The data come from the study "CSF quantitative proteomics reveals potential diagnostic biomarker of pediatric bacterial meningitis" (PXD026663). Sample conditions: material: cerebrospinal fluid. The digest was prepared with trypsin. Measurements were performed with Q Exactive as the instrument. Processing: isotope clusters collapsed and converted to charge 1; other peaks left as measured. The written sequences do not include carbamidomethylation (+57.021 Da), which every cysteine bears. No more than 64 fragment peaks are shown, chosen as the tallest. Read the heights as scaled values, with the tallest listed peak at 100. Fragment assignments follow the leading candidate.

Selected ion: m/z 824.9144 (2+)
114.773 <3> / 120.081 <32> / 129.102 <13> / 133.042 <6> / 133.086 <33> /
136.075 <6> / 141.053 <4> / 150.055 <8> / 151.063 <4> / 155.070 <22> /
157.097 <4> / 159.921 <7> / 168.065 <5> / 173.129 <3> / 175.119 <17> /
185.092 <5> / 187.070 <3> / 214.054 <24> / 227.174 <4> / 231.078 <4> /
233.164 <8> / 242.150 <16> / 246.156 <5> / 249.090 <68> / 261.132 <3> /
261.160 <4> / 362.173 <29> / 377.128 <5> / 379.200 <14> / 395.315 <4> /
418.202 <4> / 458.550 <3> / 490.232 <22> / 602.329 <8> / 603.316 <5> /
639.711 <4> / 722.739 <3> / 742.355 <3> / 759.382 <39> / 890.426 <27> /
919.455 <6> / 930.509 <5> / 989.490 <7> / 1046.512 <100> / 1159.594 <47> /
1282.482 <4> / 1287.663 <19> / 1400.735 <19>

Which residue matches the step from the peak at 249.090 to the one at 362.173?
The spacing comes out at 113.083. That corresponds to leucine or isoleucine (L/I), residue mass 113.084.

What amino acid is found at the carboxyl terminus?
Arginine, written R.

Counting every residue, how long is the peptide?
14 residues long.

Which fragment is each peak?
int GV-CO	129.10
int GV	157.10
y1+	175.12
b2-CH4SO+	185.09
b2-H2O+	231.08
int LQ	242.15
b2+	249.09
b3+	362.17
y3+	418.20
b4+	490.23
b5+	603.32
y6-NH3+	742.36
y6+	759.38
y7+	890.43
y8+	989.49
y9+	1046.51
y10+	1159.59
y11+	1287.66
y12+	1400.74

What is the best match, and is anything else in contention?
TM[Oxidation]LQIGVMPMLNER, 99%

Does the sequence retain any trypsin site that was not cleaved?
Missed sites: 0.

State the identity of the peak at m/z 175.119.
The peak at m/z 175.119 is the ion y1+, which here means the last residue (R), charge 1+.